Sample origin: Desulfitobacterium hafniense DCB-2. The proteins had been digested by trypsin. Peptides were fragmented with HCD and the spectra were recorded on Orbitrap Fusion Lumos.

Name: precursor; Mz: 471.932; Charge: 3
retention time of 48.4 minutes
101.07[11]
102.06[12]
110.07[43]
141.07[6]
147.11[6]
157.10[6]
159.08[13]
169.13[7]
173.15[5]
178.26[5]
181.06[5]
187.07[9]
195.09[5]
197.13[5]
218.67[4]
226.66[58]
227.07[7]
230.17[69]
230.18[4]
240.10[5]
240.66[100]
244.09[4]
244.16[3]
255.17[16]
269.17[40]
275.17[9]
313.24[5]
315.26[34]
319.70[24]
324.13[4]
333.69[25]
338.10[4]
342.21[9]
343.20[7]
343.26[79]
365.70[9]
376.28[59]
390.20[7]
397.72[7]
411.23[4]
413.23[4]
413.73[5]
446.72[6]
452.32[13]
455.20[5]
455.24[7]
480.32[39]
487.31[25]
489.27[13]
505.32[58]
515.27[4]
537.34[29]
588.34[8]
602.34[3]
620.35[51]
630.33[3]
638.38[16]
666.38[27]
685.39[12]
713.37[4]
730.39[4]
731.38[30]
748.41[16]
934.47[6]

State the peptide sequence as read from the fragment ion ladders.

Charge 3+ and m/z 471.932 put the neutral mass of the precursor at 1412.774 Da.

y-ion ladder, read starting at the C-terminus, from H2O plus a proton (19.018):
y1 376.28: +357.26 = K(+229.16)
y2 505.32: +129.04 = E
y3 620.35: +115.03 = D
y4 748.41: +128.06 = Q
y 934.47: +186.06 = perhaps W, or A + D, or E + G (order unknown)
From: last y ion; to: whole peptide (MH+); difference: 479.31 = perhaps H + L/I, after taking off the terminal +229.16 (order unknown)

b ladder from the N-terminus, baseline proton = 1.007:
b1 343.26: +342.25 = L/I with the terminal +229.16
b2 480.32: +137.06 = H
b3 537.34: +57.02 = G
b4 666.38: +129.04 = E

The peptide assignment is (+229.16)-IHGEQDEK(+229.16), for which the calculated mass is 1412.767 Da. Caveat: nothing in these steps tells L from I.

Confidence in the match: firm
Marked peaks: y1 = 376.28 | y2 = 505.32 | y3 = 620.35 | y4 = 748.41 | y6 = 934.47 | b1 = 343.26 | b2 = 480.32 | b2++ = 240.66 | b3 = 537.34 | b3++ = 269.17 | b4 = 666.38 | b4++ = 333.69 | b5++ = 397.72 | b6++ = 455.24 | y2-H2O = 487.31 | y2-H2O++ = 244.16 | y3-H2O = 602.34 | y4-H2O = 730.39 | y4-NH3 = 731.38 | y4-H2O++ = 365.70 | b6-NH3++ = 446.72 | a1 = 315.26 | a2 = 452.32 | a4 = 638.38 | GE-CO internal = 159.08 | GE internal = 187.07 | HG internal = 195.09 | QD internal = 244.09 | HGE internal = 324.13 | Imm-Q = 101.07 | Imm-E = 102.06 | Imm-H = 110.07 | whole tag = 230.17